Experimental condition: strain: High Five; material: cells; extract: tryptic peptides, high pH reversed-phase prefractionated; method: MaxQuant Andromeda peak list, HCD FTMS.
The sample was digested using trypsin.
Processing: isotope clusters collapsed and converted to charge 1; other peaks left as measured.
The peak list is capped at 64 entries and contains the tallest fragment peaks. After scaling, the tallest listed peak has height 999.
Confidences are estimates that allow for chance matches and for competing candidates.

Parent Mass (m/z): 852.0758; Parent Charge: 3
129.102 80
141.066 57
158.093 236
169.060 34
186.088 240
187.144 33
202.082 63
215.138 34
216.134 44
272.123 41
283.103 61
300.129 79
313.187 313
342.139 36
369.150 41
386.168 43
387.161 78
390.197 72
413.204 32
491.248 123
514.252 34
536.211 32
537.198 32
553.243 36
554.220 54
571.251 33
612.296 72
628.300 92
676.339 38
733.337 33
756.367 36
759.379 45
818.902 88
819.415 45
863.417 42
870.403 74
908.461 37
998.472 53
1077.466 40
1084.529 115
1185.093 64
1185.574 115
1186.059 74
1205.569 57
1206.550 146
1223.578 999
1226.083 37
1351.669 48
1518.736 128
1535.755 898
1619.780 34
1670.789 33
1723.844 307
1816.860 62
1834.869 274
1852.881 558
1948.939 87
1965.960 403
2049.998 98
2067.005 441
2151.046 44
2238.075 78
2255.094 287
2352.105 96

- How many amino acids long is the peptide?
  23 amino acid residues.

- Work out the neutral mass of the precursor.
  2553.206 Da, calculated as (m/z − 1.00728) × 3.

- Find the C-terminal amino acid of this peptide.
  K (lysine).

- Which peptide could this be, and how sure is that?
  NANSTTIESTPSKPQQNQHTNEK (99%)

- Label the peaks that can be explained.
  {"y(3)": 390.197, "y(4)": 491.248, "y(5)": 628.300, "y(6)": 756.367, "y(7)": 870.403, "y(8)": 998.472, "y(10)": 1223.578, "y(10)++": 612.296, "y(11)": 1351.669, "y(11)++": 676.339, "y(13)": 1535.755, "y(14)++": 818.902, "y(15)": 1723.844, "y(16)": 1852.881, "y(17)": 1965.960, "y(18)": 2067.005, "y(19)++": 1084.529, "y(20)": 2255.094, "b(2)": 186.088, "b(3)": 300.129, "b(4)": 387.161, "y(1)-H2O": 129.102, "y(10)-H2O": 1205.569, "y(10)-NH3": 1206.550, "y(13)-NH3": 1518.736, "y(13)-H2O++": 759.379, "y(14)-NH3": 1619.780, "y(16)-H2O": 1834.869, "y(17)-NH3": 1948.939, "y(18)-NH3": 2049.998, "y(19)-NH3": 2151.046, "y(20)-NH3": 2238.075, "y(21)-NH3": 2352.105, "b(2)-NH3": 169.060, "b(3)-NH3": 283.103, "b(4)-H2O": 369.150, "b(6)-H2O": 571.251, "a(2)": 158.093, "internal-TI-CO": 187.144, "internal-NS": 202.082, "internal-TI": 215.138, "internal-SK": 216.134, "internal-PSK": 313.187, "internal-PQQNQH": 733.337}

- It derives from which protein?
  Nuclear valosin-containing protein-like (LOC113495566, A0A7E5VP84, Trichoplusia ni), residues 161 to 183.

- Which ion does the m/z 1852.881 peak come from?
  You are looking at y(16) at m/z 1852.881, which corresponds to the last 16 residues (ESTPSKPQQNQHTNEK), charge 1+.

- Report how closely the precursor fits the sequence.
  0.0 ppm, based on a calculated m/z of 852.0758.

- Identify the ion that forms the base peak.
  The identity of the m/z 1223.578 peak is y(10): the last 10 residues (PQQNQHTNEK), charge 1+.